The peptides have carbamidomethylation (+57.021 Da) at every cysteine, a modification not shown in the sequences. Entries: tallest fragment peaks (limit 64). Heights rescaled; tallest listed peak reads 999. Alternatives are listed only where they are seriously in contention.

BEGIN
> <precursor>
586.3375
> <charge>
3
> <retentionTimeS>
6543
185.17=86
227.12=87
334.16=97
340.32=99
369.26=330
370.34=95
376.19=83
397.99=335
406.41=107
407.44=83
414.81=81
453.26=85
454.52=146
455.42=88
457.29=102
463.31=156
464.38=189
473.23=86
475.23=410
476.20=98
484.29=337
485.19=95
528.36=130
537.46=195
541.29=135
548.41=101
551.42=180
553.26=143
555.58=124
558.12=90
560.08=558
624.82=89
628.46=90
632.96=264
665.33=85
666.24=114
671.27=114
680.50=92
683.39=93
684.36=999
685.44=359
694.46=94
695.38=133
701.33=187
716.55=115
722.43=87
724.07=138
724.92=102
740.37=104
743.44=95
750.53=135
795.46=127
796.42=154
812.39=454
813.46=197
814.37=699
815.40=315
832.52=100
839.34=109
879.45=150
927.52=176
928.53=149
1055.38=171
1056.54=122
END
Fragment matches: y(1) +R[Label:13C(6)15N(4)] = 185.17; y(3) +AL = 369.26; y(4) +D = 484.29; y(6) +LS = 684.36; y(7) +Q = 812.39; y(8) 2+ +L = 463.31; y(11) 2+ +PEI = 632.96; y(13) 2+ +K[Label:13C(6)15N(2)]V = 750.53; y(14) 2+ +Q = 814.37; b(7) = 832.52; b(8) 2+ +L = 473.23; b(9) 2+ +Q = 537.46; y(5)-H2O = 553.26; b(3)-H2O = 376.19; b(4)-H2O = 475.23; b(6)-H2O = 701.33; y(3) 13C = 370.34; b(4)-H2O 13C = 476.20; y(4) 13C = 485.19; y(6) 13C = 685.44; y(7) 13C = 813.46
Candidate sequences:
1) EQK[Label:13C(6)15N(2)]VPEILQLSDALR[Label:13C(6)15N(4)] | 99%
Mods: a heavy SILAC label on K3 and a heavy SILAC label on R15
Elemental formula: C64[13C]12H131N15[15N]6O25
Theoretical neutral mass: 1755.9850 Da
Error: +3.2 ppm
Backbone bonds with an ion: 9 of 14
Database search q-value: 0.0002
Protein: Cysteine--tRNA ligase, cytoplasmic (CARS1, P49589)
Order not shown by the fragments: K3-V4, P5-I7, L10-S11, A13-L14

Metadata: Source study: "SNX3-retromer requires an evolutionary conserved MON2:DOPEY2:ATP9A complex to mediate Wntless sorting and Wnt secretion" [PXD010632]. Origin (species): Homo sapiens. Protein digestion was performed with trypsin. Spectra were acquired by CID fragmentation; the instrument was LTQ Orbitrap Velos. Fragment tolerance: 0.5 m/z.